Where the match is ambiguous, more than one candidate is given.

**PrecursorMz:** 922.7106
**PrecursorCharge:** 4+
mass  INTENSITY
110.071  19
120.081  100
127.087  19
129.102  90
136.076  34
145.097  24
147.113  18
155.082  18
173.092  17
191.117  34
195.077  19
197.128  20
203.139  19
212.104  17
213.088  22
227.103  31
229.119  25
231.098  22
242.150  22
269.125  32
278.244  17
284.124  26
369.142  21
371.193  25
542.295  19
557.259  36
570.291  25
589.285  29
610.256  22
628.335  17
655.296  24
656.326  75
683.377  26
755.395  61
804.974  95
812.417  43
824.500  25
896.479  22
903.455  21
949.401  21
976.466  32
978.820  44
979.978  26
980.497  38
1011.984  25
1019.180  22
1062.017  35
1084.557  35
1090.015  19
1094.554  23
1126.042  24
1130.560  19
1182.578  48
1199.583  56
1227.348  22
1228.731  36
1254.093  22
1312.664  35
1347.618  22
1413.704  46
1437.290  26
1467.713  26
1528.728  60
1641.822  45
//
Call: AAVEEGVVPGGGSTLIEVAM[+15.9949]YLDTIDTSKLSYEEK
Probability: 99%
Modifications: oxidation on M20
Chemical formula: C161H259N37O59S
Monoisotopic mass: 3686.8125 Da
Precursor error: +0.2 ppm
Share of listed intensity explained: 46%
Bonds covered: 18 of 34
Neutral mass: 3686.813 Da
Labelled peaks: 129.102 y1-H2O, 136.076 Imm-Y, 147.113 y1, 212.104 int. PGG, 242.150 b3, 269.125 int. PGGG, 371.193 b4, 557.259 b6, 628.335 a7, 655.296 y5, 656.326 b7, 755.395 b8, 812.417 y14-H2O++, 896.479 y7, 976.466 y16++, 979.978 y17-CH4SO++, 1011.984 y17++, 1084.557 y9, 1126.042 y19++, 1182.578 y20++, 1199.583 y10, 1312.664 y11, 1413.704 y12, 1528.728 y13, 1641.822 y14

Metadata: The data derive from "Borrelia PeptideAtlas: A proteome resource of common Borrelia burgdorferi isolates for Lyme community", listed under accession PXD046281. The sample comes from Borreliella burgdorferi. The sample: run type: fraction series; strain: B31-5A4; extract: total proteome, high pH reversed-phase fractionation; fraction: fraction 11.